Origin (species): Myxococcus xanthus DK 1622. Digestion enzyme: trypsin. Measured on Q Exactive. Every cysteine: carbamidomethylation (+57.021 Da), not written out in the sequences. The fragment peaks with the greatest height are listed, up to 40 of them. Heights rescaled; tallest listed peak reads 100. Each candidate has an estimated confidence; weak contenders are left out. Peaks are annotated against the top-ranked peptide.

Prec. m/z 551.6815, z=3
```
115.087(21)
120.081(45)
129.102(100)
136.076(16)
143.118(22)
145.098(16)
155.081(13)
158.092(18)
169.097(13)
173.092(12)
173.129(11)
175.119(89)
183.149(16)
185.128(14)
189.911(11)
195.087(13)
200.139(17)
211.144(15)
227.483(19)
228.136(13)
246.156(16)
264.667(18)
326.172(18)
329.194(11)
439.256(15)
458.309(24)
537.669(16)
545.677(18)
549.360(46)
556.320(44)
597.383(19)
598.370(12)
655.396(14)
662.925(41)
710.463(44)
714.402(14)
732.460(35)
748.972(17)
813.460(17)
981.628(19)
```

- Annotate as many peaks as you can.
  y1+ (175.12), y2+ (246.16), y4+ (458.31), y10++ (549.36), y12++ (662.93), b2+ (173.09), b3+ (329.19), b5+ (556.32), b6+ (655.40), b8+ (813.46), b11++ (598.37), y1-NH3+ (158.09), y5-NH3+ (597.38), y6-NH3+ (710.46), y9-NH3+ (981.63), y13-NH3++ (732.46), b2-H2O+ (155.08), a2+ (145.10), precursor-H2O+++ (545.68), NI-CO internal (200.14), NI internal (228.14)

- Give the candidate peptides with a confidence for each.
  ATRNIVASLLRLVAR
ID confidence: 99%

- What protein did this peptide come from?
  Peptidase, M14 family (MXAN_0964, Q1DDP8), residues 300 to 314.

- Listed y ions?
  y1, y2, y4, y10 and y12.

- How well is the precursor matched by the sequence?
  The mass error is +1.0 ppm, as the calculated m/z is 551.6809.